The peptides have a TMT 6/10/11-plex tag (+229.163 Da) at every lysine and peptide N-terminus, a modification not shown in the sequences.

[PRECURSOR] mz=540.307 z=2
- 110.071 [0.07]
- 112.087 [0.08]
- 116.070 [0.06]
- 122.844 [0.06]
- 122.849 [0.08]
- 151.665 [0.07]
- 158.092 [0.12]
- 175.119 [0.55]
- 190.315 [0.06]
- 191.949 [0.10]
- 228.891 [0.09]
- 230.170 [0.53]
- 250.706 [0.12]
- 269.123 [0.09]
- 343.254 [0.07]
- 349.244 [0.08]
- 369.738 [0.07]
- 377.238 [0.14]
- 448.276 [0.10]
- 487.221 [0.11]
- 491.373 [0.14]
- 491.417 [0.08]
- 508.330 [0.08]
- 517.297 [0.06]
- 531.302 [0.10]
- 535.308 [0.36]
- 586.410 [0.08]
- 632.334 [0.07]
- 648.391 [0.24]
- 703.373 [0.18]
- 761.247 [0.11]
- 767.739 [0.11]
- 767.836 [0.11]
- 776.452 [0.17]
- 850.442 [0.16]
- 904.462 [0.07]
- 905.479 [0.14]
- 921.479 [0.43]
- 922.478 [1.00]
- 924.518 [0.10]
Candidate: FASLQER, 99%
Chemical formula: C45[13C]4H79N12[15N]O14
Theoretical neutral mass: 1078.5974 Da
Matched intensity: 43%
Bond coverage: 6 of 6
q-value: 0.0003
Order taken from the database: none
What each peak is: 112.087: imm(R-NH3), 158.092: y1-NH3, 175.119: y1, 230.170: cleaved tag, 349.244: a1, 377.238: b1, 448.276: b2, 517.297: b3-H2O, 531.302: prec-H2O++, 535.308: b3, 632.334: y5, 648.391: b4, 703.373: y6, 776.452: b5

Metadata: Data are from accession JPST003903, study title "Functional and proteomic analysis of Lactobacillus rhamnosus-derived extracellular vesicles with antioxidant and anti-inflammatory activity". The sample comes from Lacticaseibacillus rhamnosus. Sample conditions: strain: BS-Pro-8 (KCTC 15876BP); material: bacterial vesicles (extracellular vesicles and cell-derived vesicles, pooled); method: TMT 6-plex, nano-LC C18, Orbitrap Exploris 480; tmt channels: extracellular vesicles and cell-derived vesicles. The proteins had been digested by trypsin. The peptide ions were fragmented by HCD.